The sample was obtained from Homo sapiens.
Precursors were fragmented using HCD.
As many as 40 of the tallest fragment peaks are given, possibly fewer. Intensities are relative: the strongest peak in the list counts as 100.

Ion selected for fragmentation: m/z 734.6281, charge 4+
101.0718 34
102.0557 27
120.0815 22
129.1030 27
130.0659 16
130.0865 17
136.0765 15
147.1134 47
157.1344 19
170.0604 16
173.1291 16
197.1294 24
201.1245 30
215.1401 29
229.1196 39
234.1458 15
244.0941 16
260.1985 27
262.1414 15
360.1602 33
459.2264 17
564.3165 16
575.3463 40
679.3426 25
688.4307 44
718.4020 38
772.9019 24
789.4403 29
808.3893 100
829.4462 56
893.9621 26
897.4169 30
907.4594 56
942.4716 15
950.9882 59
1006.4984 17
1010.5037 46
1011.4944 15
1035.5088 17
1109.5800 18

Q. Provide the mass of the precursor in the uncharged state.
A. Subtract 1.00728 from the m/z and multiply the result by 4: 2934.483 Da.

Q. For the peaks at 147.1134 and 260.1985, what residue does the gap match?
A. Gap: 113.0851 | Match: leucine or isoleucine (L/I) | Residue mass: 113.0841

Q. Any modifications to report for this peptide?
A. No, none to report.

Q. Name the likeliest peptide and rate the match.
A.
* AIEHIDEVQNEIDRLNEQASEEILK	0.99

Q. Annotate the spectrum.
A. imm(Q) (101.07); imm(E) (102.06); y1-H2O (129.10); y1-NH3 (130.09); y1 (147.11); a2 (157.13); ID-CO internal (201.12); ID internal (229.12); NE internal (244.09); y2 (260.20); b5 (564.32); b6 (679.34); y6 (718.40); y13++ (772.90); y7 (789.44); b7 (808.39); y14++ (829.45); y15++ (893.96); b8 (907.46); y16-NH3++ (942.47); y16++ (950.99); y17-NH3++ (1006.50); b9 (1035.51)

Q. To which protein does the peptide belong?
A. Protein SET (SET, Q01105), residues 44 to 68.

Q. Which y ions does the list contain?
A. y1, y2, y6, y7, y13, y14, y15 and y16.